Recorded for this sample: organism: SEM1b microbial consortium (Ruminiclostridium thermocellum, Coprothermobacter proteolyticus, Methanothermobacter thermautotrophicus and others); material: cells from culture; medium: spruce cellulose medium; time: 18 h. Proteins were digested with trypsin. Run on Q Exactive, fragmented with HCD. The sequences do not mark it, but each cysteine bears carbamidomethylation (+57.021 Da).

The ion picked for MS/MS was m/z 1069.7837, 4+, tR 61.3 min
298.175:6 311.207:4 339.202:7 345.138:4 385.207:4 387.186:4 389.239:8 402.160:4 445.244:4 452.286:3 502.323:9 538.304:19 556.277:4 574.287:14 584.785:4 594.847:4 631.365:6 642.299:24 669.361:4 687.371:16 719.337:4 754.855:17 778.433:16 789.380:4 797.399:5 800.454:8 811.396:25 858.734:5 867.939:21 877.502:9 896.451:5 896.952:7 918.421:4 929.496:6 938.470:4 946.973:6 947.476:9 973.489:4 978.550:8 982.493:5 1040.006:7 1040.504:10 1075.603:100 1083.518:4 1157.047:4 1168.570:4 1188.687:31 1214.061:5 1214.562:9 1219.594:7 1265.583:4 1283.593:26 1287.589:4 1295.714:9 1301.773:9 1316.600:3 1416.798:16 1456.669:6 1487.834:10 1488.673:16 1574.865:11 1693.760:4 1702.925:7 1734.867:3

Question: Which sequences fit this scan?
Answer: VGIDKM(ox)EEHLDPGALLGTADSM(ox)NFGASADILPTVFEILEK [99%]

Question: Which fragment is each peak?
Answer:
* 298.175 = int(PTV)
* 339.202 = int(PGAL)
* 345.138 = int(GTAD)
* 385.207 = b4
* 387.186 = int(SADI)
* 389.239 = y3
* 445.244 = int(PTVF)
* 452.286 = int(PGALL)
* 502.323 = y4
* 538.304 = y9++
* 574.287 = int(PTVFE)
* 584.785 = b10++
* 594.847 = y10++
* 631.365 = y5
* 642.299 = b11++
* 687.371 = int(PTVFEI)
* 719.337 = b13++
* 754.855 = b14++
* 778.433 = y6
* 789.380 = b7
* 811.396 = b15++
* 858.734 = b24+++
* 867.939 = b16++
* 877.502 = y7
* 896.451 = b17++
* 896.952 = b17++ isotope
* 918.421 = b8
* 946.973 = b18++
* 947.476 = b18++ isotope
* 973.489 = b19-H2O++
* 978.550 = y8
* 982.493 = b19++
* 1040.006 = b20++
* 1040.504 = b20++ isotope
* 1075.603 = y9
* 1083.518 = b21++
* 1157.047 = b22++
* 1168.570 = b10
* 1188.687 = y10
* 1214.061 = b23++
* 1214.562 = b23++ isotope
* 1219.594 = b11-CH4SO
* 1265.583 = b11-H2O
* 1283.593 = b11
* 1287.589 = b24++
* 1301.773 = y11
* 1416.798 = y12
* 1487.834 = y13
* 1574.865 = y14
* 1702.925 = y16
* 1734.867 = b16

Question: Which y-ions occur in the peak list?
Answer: y3, y4, y5, y6, y7, y8, y9, y10, y11, y12, y13, y14 and y16.

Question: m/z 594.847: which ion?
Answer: You are looking at y10++ at m/z 594.847, which corresponds to the last 10 residues (LPTVFEILEK), charge 2+.

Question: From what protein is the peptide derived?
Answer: 5,10-methenyltetrahydromethanopterin hydrogenase (hmd, O27211, Methanothermobacter thermautotrophicus), residues 302 to 341.

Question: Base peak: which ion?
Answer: The m/z 1075.603 peak is y9, meaning the last 9 residues (PTVFEILEK), charge 1+.